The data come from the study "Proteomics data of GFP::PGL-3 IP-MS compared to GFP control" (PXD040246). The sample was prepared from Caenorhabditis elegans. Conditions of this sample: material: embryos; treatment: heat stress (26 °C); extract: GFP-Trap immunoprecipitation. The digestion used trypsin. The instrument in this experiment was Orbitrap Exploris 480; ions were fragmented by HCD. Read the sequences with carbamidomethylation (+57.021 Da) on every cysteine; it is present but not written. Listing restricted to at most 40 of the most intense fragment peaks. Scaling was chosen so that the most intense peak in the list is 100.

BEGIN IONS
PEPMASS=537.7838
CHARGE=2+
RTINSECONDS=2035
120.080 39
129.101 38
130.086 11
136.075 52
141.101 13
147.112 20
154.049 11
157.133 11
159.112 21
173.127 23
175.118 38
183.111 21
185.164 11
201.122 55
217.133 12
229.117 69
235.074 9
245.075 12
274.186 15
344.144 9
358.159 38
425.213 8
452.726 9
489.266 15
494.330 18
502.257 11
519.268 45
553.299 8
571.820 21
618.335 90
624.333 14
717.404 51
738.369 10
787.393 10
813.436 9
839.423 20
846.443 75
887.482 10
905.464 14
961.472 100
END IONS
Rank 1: IDEVVNMVR
Conf.: confident
Next best: nothing close
Modifications: none | Theoretical neutral mass: 1073.5539 Da | Error: -0.8 ppm | Backbone bonds with an ion: 7 of 8 | Source protein: Coatomer subunit alpha (copa-1, Q9N4H7) | Location: 612-620 | Taxon: Caenorhabditis elegans | Order not fixed by the main ion series: N6-M7
Explained peaks: 175.118: y1 | 201.122: a2 | 229.117: b2 | 245.075: int DE | 274.186: y2 | 344.144: int DEV | 358.159: b3 | 519.268: y4 | 618.335: y5 | 717.404: y6 | 846.443: y7 | 961.472: y8